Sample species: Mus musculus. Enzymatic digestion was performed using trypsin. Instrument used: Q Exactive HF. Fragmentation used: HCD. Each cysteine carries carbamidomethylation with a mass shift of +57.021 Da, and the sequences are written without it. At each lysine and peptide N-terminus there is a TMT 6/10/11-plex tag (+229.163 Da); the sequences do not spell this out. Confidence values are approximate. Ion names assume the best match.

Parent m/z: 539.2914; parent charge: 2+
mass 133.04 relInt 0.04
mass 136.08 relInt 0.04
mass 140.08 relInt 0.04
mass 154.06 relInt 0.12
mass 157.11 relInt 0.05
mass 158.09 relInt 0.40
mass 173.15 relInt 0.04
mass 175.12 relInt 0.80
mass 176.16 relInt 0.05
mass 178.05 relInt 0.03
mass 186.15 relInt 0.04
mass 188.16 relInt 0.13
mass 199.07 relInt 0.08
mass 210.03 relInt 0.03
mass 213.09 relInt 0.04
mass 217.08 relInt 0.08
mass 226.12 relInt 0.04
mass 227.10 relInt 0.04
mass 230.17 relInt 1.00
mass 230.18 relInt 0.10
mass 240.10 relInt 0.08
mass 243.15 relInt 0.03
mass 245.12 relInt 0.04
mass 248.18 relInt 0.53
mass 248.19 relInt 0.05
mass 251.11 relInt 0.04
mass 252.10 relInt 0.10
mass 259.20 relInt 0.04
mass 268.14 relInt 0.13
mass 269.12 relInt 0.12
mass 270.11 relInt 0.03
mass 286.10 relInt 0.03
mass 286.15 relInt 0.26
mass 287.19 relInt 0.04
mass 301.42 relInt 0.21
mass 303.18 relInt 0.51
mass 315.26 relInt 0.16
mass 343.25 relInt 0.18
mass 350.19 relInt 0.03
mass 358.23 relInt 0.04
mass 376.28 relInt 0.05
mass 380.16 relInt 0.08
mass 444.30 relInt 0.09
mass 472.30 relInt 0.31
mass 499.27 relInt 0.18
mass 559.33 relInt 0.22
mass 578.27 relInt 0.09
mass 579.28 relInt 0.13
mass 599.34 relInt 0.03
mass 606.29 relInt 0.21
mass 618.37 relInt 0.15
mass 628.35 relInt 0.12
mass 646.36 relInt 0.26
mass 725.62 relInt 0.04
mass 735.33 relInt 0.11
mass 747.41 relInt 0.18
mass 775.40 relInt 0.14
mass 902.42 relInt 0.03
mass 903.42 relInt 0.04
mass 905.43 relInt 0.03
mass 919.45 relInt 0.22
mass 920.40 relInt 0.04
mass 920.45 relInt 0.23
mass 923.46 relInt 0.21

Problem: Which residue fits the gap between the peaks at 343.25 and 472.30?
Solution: Spacing 129.05 -> glutamate (E), residue mass 129.04.

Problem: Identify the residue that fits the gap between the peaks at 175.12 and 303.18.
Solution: Here the gap is 128.06, a match for glutamine (Q) with its residue mass of 128.06.

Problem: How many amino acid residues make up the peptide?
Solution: Residues: 7.

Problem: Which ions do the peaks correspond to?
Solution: tag ion (230.17), y1 (175.12), y2 (303.18), y1-NH3 (158.09), b2 (472.30), y2-NH3 (286.15), b4 (646.36), b3 (559.33), y5 (606.29), b1 (343.25), a5 (747.41), a1 (315.26), a4 (618.37), b5 (775.40), b4-H2O (628.35), y6 (735.33), a2 (444.30), int. ES-H2O (199.07), int. ES (217.08), y1-H2O (157.11)

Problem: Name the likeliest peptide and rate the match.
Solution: {"LESSEQR": "98%"}